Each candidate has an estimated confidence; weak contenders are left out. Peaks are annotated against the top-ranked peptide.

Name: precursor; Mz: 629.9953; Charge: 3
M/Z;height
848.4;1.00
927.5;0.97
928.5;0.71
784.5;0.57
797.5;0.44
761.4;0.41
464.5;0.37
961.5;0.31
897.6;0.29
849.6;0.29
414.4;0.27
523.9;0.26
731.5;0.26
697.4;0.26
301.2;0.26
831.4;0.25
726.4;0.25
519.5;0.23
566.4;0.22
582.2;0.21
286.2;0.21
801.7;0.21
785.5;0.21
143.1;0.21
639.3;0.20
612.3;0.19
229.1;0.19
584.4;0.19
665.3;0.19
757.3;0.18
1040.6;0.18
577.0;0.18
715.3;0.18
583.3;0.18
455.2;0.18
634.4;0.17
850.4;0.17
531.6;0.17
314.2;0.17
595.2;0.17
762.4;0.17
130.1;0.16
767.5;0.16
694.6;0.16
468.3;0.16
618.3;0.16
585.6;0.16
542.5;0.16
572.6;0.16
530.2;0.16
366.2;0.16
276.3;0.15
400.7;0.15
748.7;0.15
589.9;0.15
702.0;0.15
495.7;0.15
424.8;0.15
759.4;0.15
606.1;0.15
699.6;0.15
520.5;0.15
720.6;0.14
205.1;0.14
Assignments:
301.2  y3 +GPK
761.4  y7
848.4  y8 +S
424.8  y8^2
961.5  y9 +I
720.6  y14^2
286.2  b3 +GLD
634.4  b6 +YKG
731.5  b7 +P
927.5  b9 +PV
464.5  b9^2
1040.6  b10 +I
130.1  y1-17
831.4  y8-17
762.4  y7 M+1
928.5  b9 M+1
Likeliest peptide: GLDYKGPPVISNQM[Oxidation]AGPK (firm, 99%)
PTMs: oxidation on M14; Matched intensity: 38%; Precursor neutral mass: 1886.964 Da; Order taken from the database: G1-D3, K5-G6, P8-V9, N12-A15, G16-K18

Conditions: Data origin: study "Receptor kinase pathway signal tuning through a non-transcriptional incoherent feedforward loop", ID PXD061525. Material from Arabidopsis thaliana was analysed. Sample details: treatment: CLE45 peptide; material: roots; dose: 20 nM; time: 3 h treatment; extract: anti-GFP immunoprecipitate, gel lane 15-250 kDa. Digested with trypsin. Instrument used: Orbitrap Fusion. The fragment scans are low resolution (about ±0.5 m/z).